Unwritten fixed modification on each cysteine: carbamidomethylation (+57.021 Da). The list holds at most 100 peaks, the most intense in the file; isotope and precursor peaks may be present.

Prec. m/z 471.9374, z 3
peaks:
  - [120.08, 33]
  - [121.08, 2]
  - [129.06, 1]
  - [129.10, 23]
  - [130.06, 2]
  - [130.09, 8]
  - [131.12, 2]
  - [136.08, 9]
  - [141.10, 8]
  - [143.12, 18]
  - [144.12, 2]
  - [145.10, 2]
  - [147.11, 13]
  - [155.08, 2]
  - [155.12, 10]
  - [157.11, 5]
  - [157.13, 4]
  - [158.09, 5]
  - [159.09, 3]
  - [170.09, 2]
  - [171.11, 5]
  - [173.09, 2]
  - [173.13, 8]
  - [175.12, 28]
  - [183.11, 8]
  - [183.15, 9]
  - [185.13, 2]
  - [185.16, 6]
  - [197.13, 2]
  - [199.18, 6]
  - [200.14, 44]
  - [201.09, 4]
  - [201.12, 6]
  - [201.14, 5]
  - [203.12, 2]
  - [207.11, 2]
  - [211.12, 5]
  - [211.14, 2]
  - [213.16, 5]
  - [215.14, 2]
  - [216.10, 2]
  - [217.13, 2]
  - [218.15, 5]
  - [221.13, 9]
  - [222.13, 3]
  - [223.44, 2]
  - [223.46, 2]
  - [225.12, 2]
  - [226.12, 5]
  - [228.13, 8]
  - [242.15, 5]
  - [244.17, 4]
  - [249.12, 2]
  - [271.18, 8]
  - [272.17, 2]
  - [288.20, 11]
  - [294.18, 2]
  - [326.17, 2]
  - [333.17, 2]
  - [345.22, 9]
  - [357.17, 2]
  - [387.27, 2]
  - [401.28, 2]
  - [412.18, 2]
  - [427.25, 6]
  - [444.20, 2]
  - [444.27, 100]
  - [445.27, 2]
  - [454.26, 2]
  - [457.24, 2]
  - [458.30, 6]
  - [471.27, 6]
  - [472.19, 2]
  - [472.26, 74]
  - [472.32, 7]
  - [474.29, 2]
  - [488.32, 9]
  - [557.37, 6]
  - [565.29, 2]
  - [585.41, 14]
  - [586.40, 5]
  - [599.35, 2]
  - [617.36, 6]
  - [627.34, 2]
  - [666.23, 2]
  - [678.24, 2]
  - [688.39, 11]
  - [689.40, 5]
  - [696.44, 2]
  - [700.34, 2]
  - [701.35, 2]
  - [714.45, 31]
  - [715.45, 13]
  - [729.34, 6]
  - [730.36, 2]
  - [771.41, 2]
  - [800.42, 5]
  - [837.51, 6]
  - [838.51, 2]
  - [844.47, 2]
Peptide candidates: {"LQSQLGVAETVLR": "fairly confident"}
Mods: none
Calculated monoisotopic mass: 1412.7987 Da
Intensity explained: 14%
Protein match: FYVE and coiled-coil domain-containing protein 1 (Fyco1, Q8VDC1)
Precursor neutral mass: 1412.790 Da
Residues the ladder does not order: L1-Q2, S3-Q4
Fragment annotation:
157.11 → y1-H2O
158.09 → y1-NH3
175.12 → y1
225.12 → b2-NH3
242.15 → b2
271.18 → y2-NH3
288.20 → y2
387.27 → y3
457.24 → b4
488.32 → y4
599.35 → y5-H2O
617.36 → y5
627.34 → b6
688.39 → y6
689.40 → y6 13C
844.47 → y8

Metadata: The specimen is from Mus musculus. The sample: material: male germ cells; fraction: fraction 3. Enzyme used for proteolysis: trypsin. Spectra were recorded on Q Exactive HF using HCD fragmentation.